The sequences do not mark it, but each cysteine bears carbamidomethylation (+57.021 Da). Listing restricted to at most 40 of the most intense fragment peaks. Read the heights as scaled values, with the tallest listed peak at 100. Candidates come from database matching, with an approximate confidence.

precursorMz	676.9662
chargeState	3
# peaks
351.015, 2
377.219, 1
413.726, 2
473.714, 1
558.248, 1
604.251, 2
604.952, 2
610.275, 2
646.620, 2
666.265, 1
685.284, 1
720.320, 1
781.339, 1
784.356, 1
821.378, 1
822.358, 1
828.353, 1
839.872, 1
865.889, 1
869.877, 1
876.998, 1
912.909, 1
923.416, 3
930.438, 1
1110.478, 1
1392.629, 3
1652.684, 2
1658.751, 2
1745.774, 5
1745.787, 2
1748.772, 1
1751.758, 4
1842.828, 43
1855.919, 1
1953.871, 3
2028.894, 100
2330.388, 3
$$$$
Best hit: GEPSHENNRQEDCVVMK (90%)
Modified residues: only the fixed ones | Molecular formula: C80H129N27O31S2 | Error: -1.1 ppm | Matched intensity: 80% | Bonds covered: 6 of 16 | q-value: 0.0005 | Protein: Macrophage mannose receptor 1 (MRC1, P22897) | Precursor neutral mass: 2027.877 Da | Stretches of unproven order: G1-E2, H5-E6, N7-V14, M16-K17
Fragment annotation: y3 = 377.219; y15-H2O^2 = 912.909; y11 = 1392.629; b14 = 1652.684; y13 = 1658.751; y14 = 1745.774; b15 = 1751.758; y15 = 1842.828; y16-H2O = 1953.871; precursor = 2028.894

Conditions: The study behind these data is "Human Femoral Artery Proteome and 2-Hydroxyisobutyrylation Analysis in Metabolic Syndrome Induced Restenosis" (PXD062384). Source organism: Homo sapiens. Cleavage enzyme: trypsin. Instrument = timsTOF Pro. Processing: isotope clusters collapsed and converted to charge 1; other peaks left as measured.